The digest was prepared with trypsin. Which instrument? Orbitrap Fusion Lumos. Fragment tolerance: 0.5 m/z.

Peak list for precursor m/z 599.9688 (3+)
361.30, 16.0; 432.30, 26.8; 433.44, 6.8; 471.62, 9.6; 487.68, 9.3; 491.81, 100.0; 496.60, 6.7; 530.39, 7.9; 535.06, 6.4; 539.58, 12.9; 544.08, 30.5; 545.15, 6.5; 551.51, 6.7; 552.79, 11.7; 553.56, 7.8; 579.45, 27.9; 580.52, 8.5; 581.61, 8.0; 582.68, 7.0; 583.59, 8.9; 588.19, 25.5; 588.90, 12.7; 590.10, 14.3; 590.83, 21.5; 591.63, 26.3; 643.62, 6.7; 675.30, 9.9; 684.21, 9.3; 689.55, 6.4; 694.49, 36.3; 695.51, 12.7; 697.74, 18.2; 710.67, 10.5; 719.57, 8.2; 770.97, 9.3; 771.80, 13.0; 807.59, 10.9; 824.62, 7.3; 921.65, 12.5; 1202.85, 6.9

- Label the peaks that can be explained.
  y3	361.30
y4	432.30
y4 isotope	433.44
b8++	496.60
y9++	535.06
b9-H2O++	544.08
b9++	552.79
y5	579.45
y5 isotope	580.52
b11++	684.21
y6	694.49
y6 isotope	695.51
y12++	697.74
b12-H2O++	710.67
b12++	719.57
y13++	770.97
y7	807.59
y8	921.65

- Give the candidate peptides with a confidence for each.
  EKFPNNFNLDFAVSR
Match confidence: 0.99
Lower-ranked matches: n/a

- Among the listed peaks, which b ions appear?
  b8, b9, b11 and b12.

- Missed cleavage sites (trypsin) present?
  The peptide has 1, after K2.